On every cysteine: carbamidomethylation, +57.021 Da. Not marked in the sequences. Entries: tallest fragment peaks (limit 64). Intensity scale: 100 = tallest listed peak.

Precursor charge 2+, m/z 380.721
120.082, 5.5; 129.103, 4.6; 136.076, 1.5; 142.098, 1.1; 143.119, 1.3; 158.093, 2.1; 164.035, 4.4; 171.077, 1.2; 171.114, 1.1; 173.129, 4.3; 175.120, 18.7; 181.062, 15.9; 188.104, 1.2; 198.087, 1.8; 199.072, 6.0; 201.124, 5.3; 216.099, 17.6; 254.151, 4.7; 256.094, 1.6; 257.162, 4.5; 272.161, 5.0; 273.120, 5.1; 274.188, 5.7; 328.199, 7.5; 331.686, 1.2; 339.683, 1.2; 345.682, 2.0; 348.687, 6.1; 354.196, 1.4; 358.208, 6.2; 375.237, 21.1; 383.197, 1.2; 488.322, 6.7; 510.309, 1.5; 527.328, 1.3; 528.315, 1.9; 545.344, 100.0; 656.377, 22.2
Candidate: SQGITVR
Confidence in the match: 99%
Formula: C31H57N11O11; Calculated mass: 759.4239 Da; Backbone bonds with an ion: 5 of 6; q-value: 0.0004; Observed mass: 759.427 Da
Peak labels:
y1: 175.120
y2: 274.188
y3: 375.237
y4: 488.322
y5: 545.344
b2: 216.099
b3: 273.120
y1-NH3: 158.093
y2-NH3: 257.162
y3-NH3: 358.208
y5-H2O: 527.328
y5-NH3: 528.315
y6-NH3: 656.377
y6-H2O++: 328.199
b2-H2O: 198.087
b2-NH3: 199.072
b3-NH3: 256.094
a2: 188.104
int(GI-CO): 143.119
int(GI): 171.114
int(TV-CO): 173.129
int(TV): 201.124
int(GIT-H2O): 254.151
int(GIT): 272.161

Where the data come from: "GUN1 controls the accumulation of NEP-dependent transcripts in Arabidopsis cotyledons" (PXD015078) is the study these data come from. The sample comes from Arabidopsis thaliana. Experimental condition: strain: Col-0; genotype: wild type; material: seedlings (cotyledons); treatment: lincomycin; time: 6 days after sowing; extract: soluble protein fraction. Proteolysis: trypsin. Tandem mass spectra were obtained on Q Exactive.